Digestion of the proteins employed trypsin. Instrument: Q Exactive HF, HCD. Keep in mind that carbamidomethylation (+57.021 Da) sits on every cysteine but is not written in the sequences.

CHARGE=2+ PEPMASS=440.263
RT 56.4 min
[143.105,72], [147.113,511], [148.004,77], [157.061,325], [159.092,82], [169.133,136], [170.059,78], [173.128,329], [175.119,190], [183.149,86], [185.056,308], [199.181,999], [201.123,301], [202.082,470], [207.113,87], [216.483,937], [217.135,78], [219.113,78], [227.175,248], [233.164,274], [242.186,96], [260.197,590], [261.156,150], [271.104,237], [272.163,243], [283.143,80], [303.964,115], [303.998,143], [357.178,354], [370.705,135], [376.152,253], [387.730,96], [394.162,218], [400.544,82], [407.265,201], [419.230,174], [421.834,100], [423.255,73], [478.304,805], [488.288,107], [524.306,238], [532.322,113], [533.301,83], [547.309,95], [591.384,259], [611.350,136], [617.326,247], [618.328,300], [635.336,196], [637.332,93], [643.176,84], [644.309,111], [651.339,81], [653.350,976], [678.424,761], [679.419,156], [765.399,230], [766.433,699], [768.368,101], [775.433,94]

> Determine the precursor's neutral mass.
878.511 Da. Working: subtract the proton mass 1.00728 from the m/z, then multiply by 2.

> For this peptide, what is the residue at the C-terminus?
Lysine, symbol K.

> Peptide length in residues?
It has 7 residues.

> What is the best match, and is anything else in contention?
LLETYLK, probability 0.99

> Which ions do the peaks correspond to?
147.113 y1, 260.197 y2, 423.255 y3, 524.306 y4, 653.350 y5, 766.433 y6, 227.175 b2, 242.186 y2-H2O, 635.336 y5-H2O, 199.181 a2, 376.152 int(ETY-H2O), 394.162 int(ETY)

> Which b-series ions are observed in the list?
b2.

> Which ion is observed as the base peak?
m/z 199.181 is assigned as a2, that is, the first 2 residues (LL), charge 1+, minus CO.

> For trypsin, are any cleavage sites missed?
The peptide contains none.